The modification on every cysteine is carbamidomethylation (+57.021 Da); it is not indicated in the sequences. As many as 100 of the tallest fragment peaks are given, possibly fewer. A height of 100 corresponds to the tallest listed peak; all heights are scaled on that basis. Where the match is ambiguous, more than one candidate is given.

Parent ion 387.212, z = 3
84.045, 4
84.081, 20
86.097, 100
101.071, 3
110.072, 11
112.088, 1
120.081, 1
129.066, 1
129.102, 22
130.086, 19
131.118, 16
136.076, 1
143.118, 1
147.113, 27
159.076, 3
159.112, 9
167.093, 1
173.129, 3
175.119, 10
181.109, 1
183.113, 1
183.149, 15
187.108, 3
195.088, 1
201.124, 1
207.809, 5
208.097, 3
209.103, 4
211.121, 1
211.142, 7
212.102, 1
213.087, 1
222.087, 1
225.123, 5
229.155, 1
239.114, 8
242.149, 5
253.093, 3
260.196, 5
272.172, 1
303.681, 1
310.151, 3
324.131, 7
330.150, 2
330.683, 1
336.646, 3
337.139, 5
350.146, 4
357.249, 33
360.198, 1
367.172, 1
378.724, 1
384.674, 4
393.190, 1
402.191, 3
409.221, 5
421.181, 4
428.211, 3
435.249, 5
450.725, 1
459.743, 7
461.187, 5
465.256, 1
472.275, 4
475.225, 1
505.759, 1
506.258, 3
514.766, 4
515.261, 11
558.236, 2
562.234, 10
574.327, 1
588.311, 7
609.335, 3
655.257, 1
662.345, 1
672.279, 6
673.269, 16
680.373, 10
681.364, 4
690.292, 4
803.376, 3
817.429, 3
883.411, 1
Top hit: LQTHAHDPIK
Reliability: almost certain
Modified residues: none; Chemical formula: C51H82N16O15; Monoisotopic mass: 1158.6146 Da; Bonds covered: 8 of 9; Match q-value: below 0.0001; Stretches of unproven order: L1-Q2
Fragment matches: 147.113: y1; 260.196: y2; 357.249: y3; 472.275: y4; 609.335: y5; 680.373: y6; 817.429: y7; 409.221: y7(2+); 459.743: y8(2+); 242.149: b2; 803.376: b7; 402.191: b7(2+); 450.725: b8(2+); 129.102: y1-H2O; 130.086: y1-NH3; 514.766: y9-H2O(2+); 515.261: y9-NH3(2+); 225.123: b2-NH3; 393.190: b7-H2O(2+); 883.411: b8-NH3; 181.109: int HA-CO; 183.149: int PI-CO; 209.103: int HA; 211.142: int PI; 213.087: int DP; 239.114: int TH; 253.093: int HD; 310.151: int THA; 324.131: int AHD; 350.146: int HDP; 367.172: int QTH; 421.181: int AHDP; 461.187: int HAHD; 84.045: imm Q-NH3; 84.081: imm K-NH3; 86.097: imm L/I; 101.071: imm Q; 110.072: imm H

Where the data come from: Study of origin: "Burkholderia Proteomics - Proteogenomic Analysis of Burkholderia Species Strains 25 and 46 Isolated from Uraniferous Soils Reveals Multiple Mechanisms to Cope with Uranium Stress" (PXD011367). The sample was obtained from Burkholderia sp. H5.7(2011). The protease used was trypsin. MS instrument: Q Exactive.